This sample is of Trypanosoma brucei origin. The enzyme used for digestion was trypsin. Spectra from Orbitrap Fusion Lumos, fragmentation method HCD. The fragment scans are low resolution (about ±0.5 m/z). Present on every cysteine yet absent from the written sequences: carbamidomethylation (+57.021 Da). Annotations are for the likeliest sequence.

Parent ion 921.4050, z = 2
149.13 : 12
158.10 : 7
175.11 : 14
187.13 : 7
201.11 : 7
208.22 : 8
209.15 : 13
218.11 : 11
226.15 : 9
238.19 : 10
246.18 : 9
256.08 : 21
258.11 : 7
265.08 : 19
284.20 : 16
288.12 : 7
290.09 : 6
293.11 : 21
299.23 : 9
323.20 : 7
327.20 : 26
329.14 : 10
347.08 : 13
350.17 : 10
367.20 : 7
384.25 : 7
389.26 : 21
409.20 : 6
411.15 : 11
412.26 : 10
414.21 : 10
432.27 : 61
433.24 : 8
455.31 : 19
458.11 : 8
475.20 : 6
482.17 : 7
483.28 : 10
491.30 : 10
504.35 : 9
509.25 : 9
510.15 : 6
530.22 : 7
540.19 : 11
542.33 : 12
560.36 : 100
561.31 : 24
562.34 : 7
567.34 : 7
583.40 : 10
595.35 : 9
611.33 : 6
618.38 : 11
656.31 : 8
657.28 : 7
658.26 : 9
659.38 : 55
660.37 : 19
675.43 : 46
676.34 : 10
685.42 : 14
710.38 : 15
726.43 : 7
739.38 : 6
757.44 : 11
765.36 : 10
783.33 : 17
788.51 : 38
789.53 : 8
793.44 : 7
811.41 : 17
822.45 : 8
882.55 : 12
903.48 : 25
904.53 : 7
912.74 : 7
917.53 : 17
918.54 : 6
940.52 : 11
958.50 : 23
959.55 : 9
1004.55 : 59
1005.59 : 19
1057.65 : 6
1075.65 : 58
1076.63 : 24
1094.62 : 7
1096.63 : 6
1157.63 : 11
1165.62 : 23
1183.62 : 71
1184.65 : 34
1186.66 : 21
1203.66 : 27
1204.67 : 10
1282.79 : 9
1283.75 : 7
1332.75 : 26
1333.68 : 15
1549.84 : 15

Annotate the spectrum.
m/z 175.11: y1 +R
m/z 288.12: y2 +L
m/z 389.26: y3 +T
m/z 504.35: y4 +D
m/z 618.38: y5 +N
m/z 675.43: y6 +G
m/z 788.51: y7 +I
m/z 917.53: y8 +E
m/z 1004.55: y9 +S
m/z 1075.65: y10 +A
m/z 1203.66: y11 +Q
m/z 1332.75: y12 +E
m/z 1549.84: y14 +GC
m/z 293.11: b2 +YE
m/z 350.17: b3 +G
m/z 158.10: y1-NH3
m/z 1057.65: y10-H2O
m/z 1186.66: y11-NH3
m/z 265.08: a2
m/z 482.17: a4
m/z 611.33: a5
m/z 739.38: a6
m/z 676.34: y6 isotope
m/z 789.53: y7 isotope
m/z 918.54: y8 isotope
m/z 1005.59: y9 isotope
m/z 1076.63: y10 isotope
m/z 1204.67: y11 isotope
m/z 1333.68: y12 isotope

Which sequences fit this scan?
#1 YEGCEQASEIGNDTLR 0.99